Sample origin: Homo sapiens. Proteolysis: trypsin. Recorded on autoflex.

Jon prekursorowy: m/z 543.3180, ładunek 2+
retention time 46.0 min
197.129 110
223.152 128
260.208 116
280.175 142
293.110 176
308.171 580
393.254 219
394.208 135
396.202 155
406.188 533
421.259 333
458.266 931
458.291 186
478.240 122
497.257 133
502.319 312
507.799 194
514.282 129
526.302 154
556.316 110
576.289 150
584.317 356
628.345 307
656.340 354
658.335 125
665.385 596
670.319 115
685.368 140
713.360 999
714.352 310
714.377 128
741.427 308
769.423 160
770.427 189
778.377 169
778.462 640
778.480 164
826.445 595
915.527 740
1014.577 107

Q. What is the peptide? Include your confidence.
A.
1. AVHLYELLK - 99%

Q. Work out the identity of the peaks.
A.
713.360,b6
458.266,y7^2
915.527,y7
778.462,y6
665.385,y5
826.445,b7
308.171,b3
584.317,b5
421.259,b4
502.319,y4
507.799,y8^2
293.110,internal-YE
280.175,a3
685.368,a6

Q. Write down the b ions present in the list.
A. b3, b4, b5, b6 and b7.

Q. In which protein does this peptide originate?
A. 5'-nucleotidase domain-containing protein 1 (NT5DC1, Q5TFE4), residues 290 to 298.

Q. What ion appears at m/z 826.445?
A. The ion b7 accounts for m/z 826.445: the first 7 residues (AVHLYEL), charge 1+.

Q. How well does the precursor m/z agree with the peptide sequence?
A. Referenced to the computed m/z of 543.3213, the error is -6.1 ppm.